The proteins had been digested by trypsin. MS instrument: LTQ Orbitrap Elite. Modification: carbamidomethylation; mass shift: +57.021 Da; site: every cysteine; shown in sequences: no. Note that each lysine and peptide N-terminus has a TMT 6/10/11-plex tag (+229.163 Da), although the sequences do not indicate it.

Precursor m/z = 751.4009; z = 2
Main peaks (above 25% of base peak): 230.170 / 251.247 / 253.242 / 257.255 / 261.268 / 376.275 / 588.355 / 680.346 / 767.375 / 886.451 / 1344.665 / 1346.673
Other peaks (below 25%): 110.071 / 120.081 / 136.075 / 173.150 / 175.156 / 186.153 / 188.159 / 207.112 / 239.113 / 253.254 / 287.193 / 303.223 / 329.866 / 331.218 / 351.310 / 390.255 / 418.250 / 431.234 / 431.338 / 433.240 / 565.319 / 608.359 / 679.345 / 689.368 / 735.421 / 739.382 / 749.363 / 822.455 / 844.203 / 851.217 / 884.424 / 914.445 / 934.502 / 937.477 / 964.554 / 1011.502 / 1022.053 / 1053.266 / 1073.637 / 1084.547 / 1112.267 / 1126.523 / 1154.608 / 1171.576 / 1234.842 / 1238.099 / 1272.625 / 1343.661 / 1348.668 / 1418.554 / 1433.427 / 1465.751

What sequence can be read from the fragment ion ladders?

The uncharged mass of the precursor at m/z 751.4009 (2+) is 1500.787 Da.

Start at 19.018 (water plus a proton) and follow the y series from the C-terminus:
y1 376.275: +357.257 = K(+229.16)
y3 588.355: +212.080 = possibly D + P
y4 735.421: +147.066 = F
y5 822.455: +87.034 = S
y6 937.477: +115.022 = D
y7 1084.547: +147.070 = F
y8 1171.576: +87.029 = S
Delta (MH+ - last y): 330.22 = T with the terminal +229.16

b series (read from the N-terminus; start 1.007, a proton):
b1 331.218: +330.211 = T with the terminal +229.16
b2 418.250: +87.032 = S
b3 565.319: +147.069 = F
b4 680.346: +115.027 = D
b5 767.375: +87.029 = S
b6 914.445: +147.070 = F
b7 1011.502: +97.057 = P
b8 1126.523: +115.021 = D
Delta mass, final b ion to full peptide (MH+ minus water): 357.26 = K(+229.16)

Sequence matched: TSFDSFPDK (theoretical mass 1500.787 Da).

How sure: 0.99
Annotated peaks: 120.081 is immonium F, 230.170 is intact tag, 303.223 is a1, 331.218 is b1, 376.275 is y1, 390.255 is a2, 418.250 is b2, 565.319 is b3, 588.355 is y3, 680.346 is b4, 735.421 is y4, 739.382 is a5, 749.363 is b5-H2O, 767.375 is b5, 822.455 is y5, 886.451 is a6, 914.445 is b6, 937.477 is y6, 1011.502 is b7, 1084.547 is y7, 1126.523 is b8, 1171.576 is y8